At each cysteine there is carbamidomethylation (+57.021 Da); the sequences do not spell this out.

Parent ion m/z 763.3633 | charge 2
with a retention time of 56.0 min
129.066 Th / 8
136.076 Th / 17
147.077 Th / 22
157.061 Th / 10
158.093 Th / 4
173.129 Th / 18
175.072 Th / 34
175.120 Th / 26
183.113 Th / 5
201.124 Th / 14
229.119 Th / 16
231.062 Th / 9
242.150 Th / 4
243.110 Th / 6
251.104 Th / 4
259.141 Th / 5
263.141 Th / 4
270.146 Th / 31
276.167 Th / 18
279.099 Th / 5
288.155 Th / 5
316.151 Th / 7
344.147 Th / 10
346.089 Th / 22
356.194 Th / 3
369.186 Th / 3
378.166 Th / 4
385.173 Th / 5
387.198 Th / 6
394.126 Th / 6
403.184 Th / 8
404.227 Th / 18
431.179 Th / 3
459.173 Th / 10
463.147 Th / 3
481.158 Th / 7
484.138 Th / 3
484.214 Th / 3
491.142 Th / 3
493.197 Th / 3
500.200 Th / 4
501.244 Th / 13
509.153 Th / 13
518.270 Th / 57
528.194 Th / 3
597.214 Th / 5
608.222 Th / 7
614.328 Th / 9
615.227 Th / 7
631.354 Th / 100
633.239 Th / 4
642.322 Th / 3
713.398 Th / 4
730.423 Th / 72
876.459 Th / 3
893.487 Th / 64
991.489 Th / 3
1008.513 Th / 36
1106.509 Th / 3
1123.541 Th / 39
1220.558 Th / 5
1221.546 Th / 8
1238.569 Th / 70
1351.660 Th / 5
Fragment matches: 136.076 imm. Y | 147.077 a2+ | 157.061 b2-H2O+ | 158.093 y1-NH3+ | 173.129 SI-CO internal | 175.072 b2+ | 175.120 y1+ | 183.113 SI-H2O internal | 201.124 SI internal | 229.119 ID internal | 231.062 DD internal | 243.110 NQ internal | 251.104 DY-CO internal | 259.141 y2-NH3+ | 263.141 YV internal | 270.146 b3-H2O+ | 276.167 y2+ | 279.099 DY internal | 288.155 b3+ | 316.151 SID internal | 344.147 IDD internal | 346.089 DDD internal | 356.194 LNQ internal | 378.166 DYV internal | 385.173 b4-H2O+ | 387.198 y3-NH3+ | 394.126 DDY internal | 403.184 b4+ | 404.227 y3+ | 431.179 SIDD internal | 459.173 IDDD internal | 493.197 DDYV internal | 500.200 b5-H2O+ | 501.244 y4-NH3+ | 509.153 DDDY internal | 518.270 y4+ | 614.328 y5-NH3+ | 615.227 b6-H2O+ | 631.354 y5+ | 633.239 b6+ | 713.398 y6-NH3+ | 730.423 y6+ | 876.459 y7-NH3+ | 893.487 y7+ | 991.489 y8-NH3+ | 1008.513 y8+ | 1106.509 y9-NH3+ | 1123.541 y9+ | 1220.558 y10-H2O+ | 1221.546 y10-NH3+ | 1238.569 y10+ | 1351.660 y11+
Top hit: SSIDDDYVLNQTR (0.99)
PTMs: none | Chemical formula: C63H100N18O26 | Monoisotopic mass: 1524.7056 Da | Mass error: +4.2 ppm | Bond coverage: 11 of 12 | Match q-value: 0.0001 | Neutral mass: 1524.712 Da

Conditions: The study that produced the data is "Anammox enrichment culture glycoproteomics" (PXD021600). Species in the dataset: Candidatus Kuenenia stuttgartensis and Candidatus Brocadia sapporoensis. Sample conditions: material: enrichment culture biomass. Digestion enzyme: trypsin. Instrument: Q Exactive, HCD.